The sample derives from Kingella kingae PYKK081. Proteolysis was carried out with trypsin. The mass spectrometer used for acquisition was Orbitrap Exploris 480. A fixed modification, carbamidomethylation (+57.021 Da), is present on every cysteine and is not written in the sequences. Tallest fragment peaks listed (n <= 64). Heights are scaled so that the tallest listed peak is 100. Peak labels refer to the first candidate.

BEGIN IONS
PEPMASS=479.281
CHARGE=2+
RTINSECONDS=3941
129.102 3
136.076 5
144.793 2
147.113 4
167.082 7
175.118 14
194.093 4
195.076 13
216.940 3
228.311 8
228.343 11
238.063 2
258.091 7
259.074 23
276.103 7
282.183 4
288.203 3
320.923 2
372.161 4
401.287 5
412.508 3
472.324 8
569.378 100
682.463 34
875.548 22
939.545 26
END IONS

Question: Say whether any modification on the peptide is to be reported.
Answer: Yes. What should be reported: oxidation on M2.

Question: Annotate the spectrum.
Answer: 175.118: y1, 258.091: b2-H2O, 259.074: b2-NH3, 276.103: b2, 282.183: int(LPA), 288.203: y2, 372.161: b3-NH3, 401.287: y3, 472.324: y4, 569.378: y5, 682.463: y6

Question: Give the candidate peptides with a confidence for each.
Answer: QM[+15.9949]LPALIR - 0.99